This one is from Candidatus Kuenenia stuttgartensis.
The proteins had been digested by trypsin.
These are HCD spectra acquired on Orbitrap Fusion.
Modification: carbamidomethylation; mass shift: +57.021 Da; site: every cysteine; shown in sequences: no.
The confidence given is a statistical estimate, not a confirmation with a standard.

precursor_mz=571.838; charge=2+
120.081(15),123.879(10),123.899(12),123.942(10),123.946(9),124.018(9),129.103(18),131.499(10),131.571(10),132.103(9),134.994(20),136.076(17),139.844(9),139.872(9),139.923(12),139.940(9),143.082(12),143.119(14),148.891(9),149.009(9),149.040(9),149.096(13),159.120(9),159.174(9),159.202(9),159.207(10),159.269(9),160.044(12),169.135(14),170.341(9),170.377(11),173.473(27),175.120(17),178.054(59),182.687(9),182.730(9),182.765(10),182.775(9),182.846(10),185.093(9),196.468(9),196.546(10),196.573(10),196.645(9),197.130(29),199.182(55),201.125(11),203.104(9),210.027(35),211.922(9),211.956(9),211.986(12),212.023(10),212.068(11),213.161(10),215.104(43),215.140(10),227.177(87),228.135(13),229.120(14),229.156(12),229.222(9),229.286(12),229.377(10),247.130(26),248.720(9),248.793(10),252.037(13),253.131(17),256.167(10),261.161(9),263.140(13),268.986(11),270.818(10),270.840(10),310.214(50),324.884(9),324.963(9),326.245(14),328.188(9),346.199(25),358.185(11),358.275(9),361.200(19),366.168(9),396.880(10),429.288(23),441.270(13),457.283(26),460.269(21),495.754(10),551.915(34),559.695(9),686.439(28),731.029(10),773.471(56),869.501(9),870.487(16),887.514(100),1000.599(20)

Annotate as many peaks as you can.
175.120 is y1; 361.200 is y2; 460.269 is y3; 686.439 is y5; 773.471 is y6; 887.514 is y7; 1000.599 is y8; 143.082 is b2; 256.167 is b3; 869.501 is y7-18; 870.487 is y7-17

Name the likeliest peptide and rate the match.
AAINSLLVWR
Conf.: 99%
Other candidates: none close

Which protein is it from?
Hydrazine synthase subunit alpha (kuste2861, Q1Q0T2, Kuenenia stuttgartiensis), residues 739 to 748.

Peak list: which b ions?
b2 and b3.

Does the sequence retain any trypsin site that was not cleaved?
No missed sites.

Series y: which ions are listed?
y1, y2, y3, y5, y6, y7 and y8.